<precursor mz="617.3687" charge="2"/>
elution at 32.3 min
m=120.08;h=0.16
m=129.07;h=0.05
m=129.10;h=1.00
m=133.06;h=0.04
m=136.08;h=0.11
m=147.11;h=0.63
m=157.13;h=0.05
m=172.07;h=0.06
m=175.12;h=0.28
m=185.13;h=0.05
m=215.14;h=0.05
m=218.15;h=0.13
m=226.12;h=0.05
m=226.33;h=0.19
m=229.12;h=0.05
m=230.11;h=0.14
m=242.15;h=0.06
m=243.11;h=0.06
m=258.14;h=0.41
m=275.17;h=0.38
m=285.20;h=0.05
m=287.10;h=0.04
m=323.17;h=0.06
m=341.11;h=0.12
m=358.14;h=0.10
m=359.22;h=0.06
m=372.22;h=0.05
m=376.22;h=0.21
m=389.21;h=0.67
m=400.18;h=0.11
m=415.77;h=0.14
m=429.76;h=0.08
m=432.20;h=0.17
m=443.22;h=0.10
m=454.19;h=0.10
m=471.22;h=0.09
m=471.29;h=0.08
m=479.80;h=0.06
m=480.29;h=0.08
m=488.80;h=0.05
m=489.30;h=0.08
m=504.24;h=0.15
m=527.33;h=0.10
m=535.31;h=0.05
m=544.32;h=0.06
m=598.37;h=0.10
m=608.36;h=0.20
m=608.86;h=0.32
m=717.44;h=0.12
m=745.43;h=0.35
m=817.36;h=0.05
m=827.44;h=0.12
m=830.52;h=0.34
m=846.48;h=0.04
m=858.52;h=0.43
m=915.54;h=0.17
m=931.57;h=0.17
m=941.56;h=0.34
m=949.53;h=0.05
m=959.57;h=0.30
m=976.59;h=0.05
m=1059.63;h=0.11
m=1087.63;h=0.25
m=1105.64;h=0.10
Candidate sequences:
- KRLEAFLTQK, 99%
Mods: none
Elemental formula: C56H96N16O15
Error: -1.0 ppm
Stretches of unproven order: L3-E4
Matched peaks: y1 at 147.11; y2 at 275.17; y3 at 376.22; y4 at 489.30; y8 at 949.53; y9 at 1105.64; b2 at 285.20; b4 at 527.33; b5 at 598.37; b6 at 745.43; b7 at 858.52; b7++ at 429.76; b8 at 959.57; b8++ at 480.29; b9 at 1087.63; b9++ at 544.32; y1-H2O at 129.10; y2-NH3 at 258.14; b8-H2O at 941.56; b9-H2O++ at 535.31; a6 at 717.44; a7 at 830.52; a8 at 931.57; a9 at 1059.63; precursor-H2O++ at 608.36; precursor-NH3++ at 608.86; internal LT at 215.14; internal TQ at 230.11; imm. F at 120.08

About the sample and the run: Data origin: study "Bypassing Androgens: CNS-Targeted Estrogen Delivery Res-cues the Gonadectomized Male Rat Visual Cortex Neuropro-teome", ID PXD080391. The origin of the sample is Rattus norvegicus. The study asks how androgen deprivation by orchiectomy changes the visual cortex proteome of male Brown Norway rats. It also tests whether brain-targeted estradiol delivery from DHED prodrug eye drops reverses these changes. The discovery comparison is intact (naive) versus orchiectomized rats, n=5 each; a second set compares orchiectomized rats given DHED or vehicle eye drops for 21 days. The sample: strain: Brown Norway; material: visual cortex; treatment: orchiectomy. Enzyme used for proteolysis: trypsin. Recorded on Orbitrap Exploris 480.